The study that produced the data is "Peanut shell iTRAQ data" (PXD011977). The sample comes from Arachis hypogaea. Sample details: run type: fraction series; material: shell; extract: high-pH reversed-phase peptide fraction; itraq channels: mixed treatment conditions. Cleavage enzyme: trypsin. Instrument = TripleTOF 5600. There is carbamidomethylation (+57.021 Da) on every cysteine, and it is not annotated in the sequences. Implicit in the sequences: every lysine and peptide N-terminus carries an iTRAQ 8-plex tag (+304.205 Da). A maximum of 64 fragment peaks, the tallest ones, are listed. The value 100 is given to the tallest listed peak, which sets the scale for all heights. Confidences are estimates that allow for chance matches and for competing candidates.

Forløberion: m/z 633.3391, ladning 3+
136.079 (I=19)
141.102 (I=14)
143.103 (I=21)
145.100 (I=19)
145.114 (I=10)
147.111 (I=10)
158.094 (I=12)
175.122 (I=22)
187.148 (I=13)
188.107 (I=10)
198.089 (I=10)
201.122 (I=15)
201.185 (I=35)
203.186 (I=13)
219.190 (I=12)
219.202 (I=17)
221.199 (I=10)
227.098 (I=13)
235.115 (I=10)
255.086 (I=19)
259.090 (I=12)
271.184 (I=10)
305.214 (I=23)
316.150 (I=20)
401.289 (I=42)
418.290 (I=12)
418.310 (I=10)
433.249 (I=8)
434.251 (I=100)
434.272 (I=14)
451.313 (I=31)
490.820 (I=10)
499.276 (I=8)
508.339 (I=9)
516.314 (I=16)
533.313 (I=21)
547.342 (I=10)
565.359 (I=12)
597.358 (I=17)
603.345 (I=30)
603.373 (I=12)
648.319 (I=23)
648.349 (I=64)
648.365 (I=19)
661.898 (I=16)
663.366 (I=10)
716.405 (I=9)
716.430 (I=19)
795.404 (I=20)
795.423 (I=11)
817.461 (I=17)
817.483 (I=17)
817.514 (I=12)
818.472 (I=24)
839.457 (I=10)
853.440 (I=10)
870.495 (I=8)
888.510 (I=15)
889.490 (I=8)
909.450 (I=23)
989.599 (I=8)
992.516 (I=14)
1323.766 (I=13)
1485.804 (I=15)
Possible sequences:
#1 EVDFNTATLSDILR, probability 99%
Modifications: only the fixed ones; Chemical formula: C76[13C]7H136N21[15N]O28; Share of listed intensity explained: 39%; Precursor neutral mass: 1896.995 Da; Stretches of unproven order: V2-D3
Marked peaks: y1 at 175.122; y3 at 401.289; y4 at 516.314; y5 at 603.345; y6 at 716.430; y7 at 817.483; y8 at 888.510; b1 at 434.251; b3 at 648.349; b4 at 795.423; b5 at 909.450; y1-NH3 at 158.094; y8-H2O at 870.495; b6-H2O at 992.516; int. LSD at 316.150; cleaved tag at 305.214